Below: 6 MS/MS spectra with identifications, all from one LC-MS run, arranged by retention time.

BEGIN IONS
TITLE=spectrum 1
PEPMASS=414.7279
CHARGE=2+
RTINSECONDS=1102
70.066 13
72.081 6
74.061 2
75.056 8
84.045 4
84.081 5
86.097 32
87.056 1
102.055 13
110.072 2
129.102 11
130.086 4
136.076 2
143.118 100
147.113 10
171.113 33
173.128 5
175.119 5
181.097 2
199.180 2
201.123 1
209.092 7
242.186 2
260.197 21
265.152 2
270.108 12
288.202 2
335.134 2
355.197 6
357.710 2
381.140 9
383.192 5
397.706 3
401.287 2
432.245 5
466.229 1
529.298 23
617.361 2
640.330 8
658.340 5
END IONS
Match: GIEPGDIK
How sure: firm, 99%
Explained peaks: 70.066 = immonium P, 84.045 = immonium E-H2O, 84.081 = immonium K-NH3, 86.097 = immonium L/I, 102.055 = immonium E, 129.102 = y1-H2O, 130.086 = y1-NH3, 143.118 = a2, 147.113 = y1, 171.113 = b2, 242.186 = y2-H2O, 260.197 = y2, 265.152 = y5(2+), 270.108 = int. PGD, 383.192 = int. PGDI, 432.245 = y4, 529.298 = y5, 640.330 = y6-H2O, 658.340 = y6

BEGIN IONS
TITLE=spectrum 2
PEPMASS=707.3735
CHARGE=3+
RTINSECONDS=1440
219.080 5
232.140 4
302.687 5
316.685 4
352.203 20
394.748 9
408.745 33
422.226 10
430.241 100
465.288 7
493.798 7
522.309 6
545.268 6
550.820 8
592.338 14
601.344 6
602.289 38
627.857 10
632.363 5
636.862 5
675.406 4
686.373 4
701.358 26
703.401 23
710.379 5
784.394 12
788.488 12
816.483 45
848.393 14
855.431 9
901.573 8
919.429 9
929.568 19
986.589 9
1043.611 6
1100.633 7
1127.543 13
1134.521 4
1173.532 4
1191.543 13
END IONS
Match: AGHRPIALIGGGTAM(+15.99)VGDPTGR
How sure: firm, 99%
Explained peaks: 219.080 = int. AM(+15.99), 232.140 = y2, 316.685 = b6(2+), 352.203 = b7(2+), 408.745 = b8(2+), 422.226 = b4, 430.241 = y4, 465.288 = b9(2+), 493.798 = b10(2+), 522.309 = b11(2+), 545.268 = y5, 550.820 = b12(2+), 592.338 = b13-H2O(2+), 601.344 = b13(2+), 602.289 = y6, 627.857 = b14-H2O(2+), 632.363 = b6, 636.862 = b14(2+), 675.406 = a7, 686.373 = b7-NH3, 701.358 = y7, 703.401 = b7, 710.379 = b15(2+), 784.394 = y8-CH4SO, 788.488 = a8, 816.483 = b8, 848.393 = y8, 855.431 = y9-CH4SO, 901.573 = a9, 919.429 = y9, 929.568 = b9, 986.589 = b10, 1043.611 = b11, 1100.633 = b12, 1127.543 = y13-CH4SO, 1134.521 = y12, 1173.532 = y13-H2O, 1191.543 = y13

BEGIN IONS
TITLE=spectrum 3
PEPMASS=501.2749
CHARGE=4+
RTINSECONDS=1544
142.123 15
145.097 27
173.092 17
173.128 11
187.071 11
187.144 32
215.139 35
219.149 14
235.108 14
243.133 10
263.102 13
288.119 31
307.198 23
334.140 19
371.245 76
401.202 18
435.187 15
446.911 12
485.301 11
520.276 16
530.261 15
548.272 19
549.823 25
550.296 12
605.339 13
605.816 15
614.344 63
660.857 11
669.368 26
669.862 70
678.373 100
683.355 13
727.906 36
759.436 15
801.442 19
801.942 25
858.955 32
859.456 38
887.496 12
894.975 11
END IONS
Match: LTADFVQEELDKRRPGK
How sure: firm, 99%
Explained peaks: 145.097 = int. TA-CO, 173.092 = int. TA, 187.071 = int. AD, 187.144 = a2, 215.139 = b2, 235.108 = int. DF-CO, 243.133 = int. EL, 263.102 = int. DF, 288.119 = int. TAD, 307.198 = y5(2+), 334.140 = int. ADF, 371.245 = y6(2+), 401.202 = b4, 435.187 = int. TADF, 485.301 = y8(2+), 520.276 = a5, 530.261 = b5-H2O, 548.272 = b5, 549.823 = y9(2+), 605.339 = y10-H2O(2+), 614.344 = y10(2+), 669.368 = y11-H2O(2+), 669.862 = y11-NH3(2+), 678.373 = y11(2+), 727.906 = y12(2+), 801.442 = y13(2+), 801.942 = y13(2+) 13C, 858.955 = y14(2+), 859.456 = y14(2+) 13C

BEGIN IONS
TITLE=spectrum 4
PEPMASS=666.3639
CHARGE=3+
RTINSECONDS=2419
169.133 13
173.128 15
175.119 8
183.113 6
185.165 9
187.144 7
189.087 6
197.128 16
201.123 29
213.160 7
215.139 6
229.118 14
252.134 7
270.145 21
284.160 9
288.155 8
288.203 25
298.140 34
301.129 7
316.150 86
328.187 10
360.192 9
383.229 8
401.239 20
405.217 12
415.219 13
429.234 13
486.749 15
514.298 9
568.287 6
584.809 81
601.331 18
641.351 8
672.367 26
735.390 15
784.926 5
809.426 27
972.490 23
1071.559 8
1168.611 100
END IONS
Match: LSDLVSTIPVYHASPEIR
How sure: firm, 99%
Explained peaks: 169.133 = int. PV-CO, 173.128 = a2, 175.119 = y1, 183.113 = b2-H2O, 185.165 = int. LV-CO, 187.144 = int. TI-CO, 189.087 = int. ST, 197.128 = int. PV, 201.123 = b2, 213.160 = int. LV, 215.139 = int. TI, 229.118 = int. DL, 288.155 = a3, 288.203 = y2, 298.140 = b3-H2O, 301.129 = int. YH, 316.150 = b3, 328.187 = int. DLV, 360.192 = int. PVY, 401.239 = a4, 405.217 = y7(2+), 415.219 = int. SDLV, 429.234 = b4, 486.749 = y8(2+), 514.298 = y4, 568.287 = int. PVYHA, 584.809 = y10(2+), 601.331 = y5, 641.351 = y11(2+), 672.367 = y6, 735.390 = y13(2+), 784.926 = y14(2+), 809.426 = y7, 972.490 = y8, 1071.559 = y9, 1168.611 = y10

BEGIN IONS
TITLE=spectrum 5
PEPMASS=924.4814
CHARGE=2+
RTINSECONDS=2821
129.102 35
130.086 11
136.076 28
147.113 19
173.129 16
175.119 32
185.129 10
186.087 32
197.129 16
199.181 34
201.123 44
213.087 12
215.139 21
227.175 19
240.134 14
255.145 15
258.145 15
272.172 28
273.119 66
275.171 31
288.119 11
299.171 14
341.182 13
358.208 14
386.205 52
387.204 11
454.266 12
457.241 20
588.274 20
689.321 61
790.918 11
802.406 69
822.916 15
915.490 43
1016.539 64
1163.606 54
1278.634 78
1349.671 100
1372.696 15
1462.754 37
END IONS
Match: ISGQLADFTIITSDNPR
How sure: firm, 99%
Explained peaks: 173.129 = a2, 175.119 = y1, 185.129 = int. LA, 186.087 = int. GQ, 197.129 = int. TI-H2O, 199.181 = int. II-CO, 201.123 = b2, 215.139 = int. TI, 227.175 = int. II, 240.134 = b3-H2O, 255.145 = y2-NH3, 258.145 = b3, 272.172 = y2, 273.119 = int. SGQ, 299.171 = int. GQL, 358.208 = a4, 386.205 = b4, 588.274 = y5, 689.321 = y6, 802.406 = y7, 915.490 = y8, 1016.539 = y9, 1163.606 = y10, 1278.634 = y11, 1349.671 = y12, 1462.754 = b14

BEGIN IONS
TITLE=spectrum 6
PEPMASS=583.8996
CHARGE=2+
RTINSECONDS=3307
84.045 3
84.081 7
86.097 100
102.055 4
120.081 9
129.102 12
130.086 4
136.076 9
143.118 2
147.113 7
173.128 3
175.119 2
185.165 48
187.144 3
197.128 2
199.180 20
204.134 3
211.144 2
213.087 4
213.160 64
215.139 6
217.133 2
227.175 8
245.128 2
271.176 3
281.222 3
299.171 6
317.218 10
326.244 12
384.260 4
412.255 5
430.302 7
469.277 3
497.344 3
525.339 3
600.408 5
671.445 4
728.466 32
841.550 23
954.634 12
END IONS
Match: VLIIGAGLIGLK
How sure: firm, 99%
Explained peaks: 84.081 = immonium K-NH3, 86.097 = immonium L/I, 129.102 = y1-H2O, 130.086 = y1-NH3, 147.113 = y1, 185.165 = a2, 199.180 = int. LI-CO, 213.160 = b2, 227.175 = int. LI, 299.171 = int. IGAG, 317.218 = y3, 326.244 = b3, 430.302 = y4, 600.408 = y6, 671.445 = y7, 728.466 = y8, 841.550 = y9, 954.634 = y10

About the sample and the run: Recorded for this sample: organism: SEM1b microbial consortium (Ruminiclostridium thermocellum, Coprothermobacter proteolyticus, Methanothermobacter thermautotrophicus and others); material: cells from culture; medium: spruce cellulose medium; time: 23 h. Peptides were generated by digestion with trypsin. For these measurements the instrument was Q Exactive and fragmentation was done by HCD.